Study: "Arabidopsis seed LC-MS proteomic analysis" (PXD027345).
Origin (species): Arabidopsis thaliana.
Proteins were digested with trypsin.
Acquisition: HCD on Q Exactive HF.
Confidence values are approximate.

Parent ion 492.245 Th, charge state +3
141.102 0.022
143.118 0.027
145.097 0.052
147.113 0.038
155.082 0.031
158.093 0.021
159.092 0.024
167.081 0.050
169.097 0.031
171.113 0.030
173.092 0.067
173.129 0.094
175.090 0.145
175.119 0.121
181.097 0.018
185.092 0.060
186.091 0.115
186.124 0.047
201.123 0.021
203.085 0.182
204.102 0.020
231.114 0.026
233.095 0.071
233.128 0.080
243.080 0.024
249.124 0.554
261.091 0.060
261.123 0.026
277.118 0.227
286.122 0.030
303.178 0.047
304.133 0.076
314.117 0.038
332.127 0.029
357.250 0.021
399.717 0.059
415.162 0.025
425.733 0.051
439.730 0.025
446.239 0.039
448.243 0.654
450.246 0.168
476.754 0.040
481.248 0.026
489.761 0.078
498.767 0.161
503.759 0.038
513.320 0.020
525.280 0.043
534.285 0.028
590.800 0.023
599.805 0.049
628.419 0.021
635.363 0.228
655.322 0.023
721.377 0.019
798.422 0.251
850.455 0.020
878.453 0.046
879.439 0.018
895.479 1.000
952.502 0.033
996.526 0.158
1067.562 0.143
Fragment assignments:
  175.119 y1 +R
  303.178 y2 +Q
  450.246 y3 +F
  635.363 y4 +K[Carbamidomethyl]
  798.422 y5 +Y
  399.717 y5^2+
  895.479 y6 +P
  448.243 y6^2+
  996.526 y7 +T
  498.767 y7^2+
  1067.562 y8 +A
  534.285 y8^2+
  599.805 y9^2+ +M
  277.118 b2 +FE
  158.093 y1-NH3
  878.453 y6-NH3
  439.730 y6-NH3^2+
  489.761 y7-H2O^2+
  525.280 y8-H2O^2+
  590.800 y9-H2O^2+
  655.322 y10-H2O^2+
  249.124 a2
  145.097 internal AT-CO
  155.082 internal AT-H2O
  173.092 internal AT
  175.090 internal MA-CO
  203.085 internal MA
  233.095 internal EM-CO
  233.128 internal PY-CO
  243.080 internal EM-H2O
  261.091 internal EM
  261.123 internal PY
  286.122 internal MAT-H2O
  304.133 internal MAT
  314.117 internal EMA-H2O
  332.127 internal EMA
  446.239 internal PYK[Carbamidomethyl]
Possible peptides:
1. FEMATPYK[Carbamidomethyl]FQR (0.90)
Calculated mass: 1473.7075 Da; Explained intensity: 84%; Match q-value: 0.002; Residues the ladder does not order: F1-E2